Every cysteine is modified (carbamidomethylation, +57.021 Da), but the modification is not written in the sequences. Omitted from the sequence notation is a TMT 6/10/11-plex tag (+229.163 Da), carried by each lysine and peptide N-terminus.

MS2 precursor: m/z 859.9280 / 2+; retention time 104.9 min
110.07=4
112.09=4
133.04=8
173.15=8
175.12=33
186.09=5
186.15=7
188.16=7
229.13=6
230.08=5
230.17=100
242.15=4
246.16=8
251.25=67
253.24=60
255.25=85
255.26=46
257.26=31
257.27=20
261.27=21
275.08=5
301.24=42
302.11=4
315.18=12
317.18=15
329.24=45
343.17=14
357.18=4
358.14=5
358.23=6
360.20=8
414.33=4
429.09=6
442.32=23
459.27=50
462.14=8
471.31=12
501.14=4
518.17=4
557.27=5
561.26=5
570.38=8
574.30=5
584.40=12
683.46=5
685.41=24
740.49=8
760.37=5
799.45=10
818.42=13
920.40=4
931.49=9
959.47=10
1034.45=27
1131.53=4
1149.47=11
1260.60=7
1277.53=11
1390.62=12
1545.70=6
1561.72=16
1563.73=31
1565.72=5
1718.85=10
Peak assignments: 112.09 imm(R-NH3); 133.04 imm(C(cam)); 175.12 y1; 229.13 y2-NH3; 230.17 tag ion; 246.16 y2; 301.24 a1; 329.24 b1; 343.17 y3-NH3; 357.18 int(IQD); 358.14 int(QDN); 360.20 y3; 414.33 a2; 442.32 b2; 459.27 y4; 462.14 int(CWD); 518.17 int(QDNC); 557.27 y5-NH3; 570.38 b3; 574.30 y5; 685.41 b4; 760.37 y6; 799.45 b5; 920.40 y7; 931.49 a6; 959.47 b6; 1034.45 y8; 1149.47 y9; 1277.53 y10; 1390.62 y11; 1718.85 p
What it could be: {"VIQDNCWDVNAR": "near certain"}
Mods: only the fixed ones
Molecular formula: C70[13C]4H116N21[15N]O23S
Monoisotopic mass: 1717.8409 Da
Precursor error: +0.3 ppm
Intensity explained: 49%
Backbone bonds with an ion: 11 of 11
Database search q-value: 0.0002
Precursor neutral mass: 1717.841 Da

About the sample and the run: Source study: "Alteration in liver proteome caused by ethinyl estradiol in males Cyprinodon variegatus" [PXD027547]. The sample originates from Cyprinodon variegatus. The sample: run type: fraction series; material: liver; sex: male; TMT mix: 5 ethinyl estradiol 100 ng/L pools and 5 solvent control (DMSO) pools; time: 7 days exposure. Proteins were proteolysed with trypsin. Spectrometer: LTQ Orbitrap Elite.